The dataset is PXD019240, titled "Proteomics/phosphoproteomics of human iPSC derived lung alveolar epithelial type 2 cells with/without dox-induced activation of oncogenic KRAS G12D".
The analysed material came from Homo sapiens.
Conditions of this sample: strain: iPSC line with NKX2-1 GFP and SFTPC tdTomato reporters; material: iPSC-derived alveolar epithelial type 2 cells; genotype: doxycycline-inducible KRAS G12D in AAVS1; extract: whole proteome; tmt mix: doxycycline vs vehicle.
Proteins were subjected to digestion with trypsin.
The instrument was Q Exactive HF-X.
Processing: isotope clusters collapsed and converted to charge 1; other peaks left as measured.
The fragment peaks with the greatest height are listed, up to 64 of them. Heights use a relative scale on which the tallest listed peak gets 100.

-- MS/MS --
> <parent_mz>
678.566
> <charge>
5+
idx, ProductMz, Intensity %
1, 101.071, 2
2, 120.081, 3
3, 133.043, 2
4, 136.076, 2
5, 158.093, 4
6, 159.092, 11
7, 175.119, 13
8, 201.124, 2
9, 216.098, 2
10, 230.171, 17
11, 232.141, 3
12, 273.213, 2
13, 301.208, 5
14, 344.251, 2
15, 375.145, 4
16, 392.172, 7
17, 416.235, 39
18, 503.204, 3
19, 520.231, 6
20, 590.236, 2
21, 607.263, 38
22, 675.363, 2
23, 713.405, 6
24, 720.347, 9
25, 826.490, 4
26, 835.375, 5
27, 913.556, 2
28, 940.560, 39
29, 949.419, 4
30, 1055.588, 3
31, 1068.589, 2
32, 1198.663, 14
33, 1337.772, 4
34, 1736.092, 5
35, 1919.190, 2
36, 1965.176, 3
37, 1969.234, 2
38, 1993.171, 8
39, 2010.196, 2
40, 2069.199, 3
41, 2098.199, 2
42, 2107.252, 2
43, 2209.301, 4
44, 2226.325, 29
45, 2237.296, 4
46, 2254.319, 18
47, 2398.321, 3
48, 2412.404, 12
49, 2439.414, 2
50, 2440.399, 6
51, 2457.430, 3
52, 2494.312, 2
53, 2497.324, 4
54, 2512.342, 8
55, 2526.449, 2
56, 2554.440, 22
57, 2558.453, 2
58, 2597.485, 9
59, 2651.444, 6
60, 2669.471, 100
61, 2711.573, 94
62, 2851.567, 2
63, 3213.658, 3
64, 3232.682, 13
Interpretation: (tmt)-YYK(tmt)VNLK(tmt)RPC(cam)PFWNDISQC(cam)GR, secure
Mods: a TMT 6/10/11-plex tag on the N-terminus, a TMT 6/10/11-plex tag on K3, a TMT 6/10/11-plex tag on K7, carbamidomethylation on C10 and carbamidomethylation on C19
Formula: C145[13C]12H241N38[15N]3O38S2
Intensity explained: 56%
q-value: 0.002
Order not fixed by the main ion series: Y1-K3, V4-C10
Labelled peaks:
175.119 y1 +R
232.141 y2 +G
392.172 y3 +C(cam)
520.231 y4 +Q
607.263 y5 +S
720.347 y6 +I
835.375 y7 +D
949.419 y8 +N
913.556 b3 +(tmt)-YYK(tmt)
2010.196 b10
2107.252 b11 +P
2254.319 b12 +F
2440.399 b13 +W
2554.440 b14 +N
2669.471 b15 +D
158.093 y1-NH3
375.145 y3-NH3
503.204 y4-NH3
590.236 y5-NH3
1736.092 b8-NH3
1993.171 b10-NH3
2237.296 b12-NH3
2651.444 b15-H2O
2851.567 b17-H2O
2226.325 a12
2412.404 a13
2526.449 a14
201.124 internal-IS
216.098 internal-SQ
101.071 imm. Q
120.081 imm. F
133.043 imm. C(cam)
136.076 imm. Y
159.092 imm. W
230.171 intact tag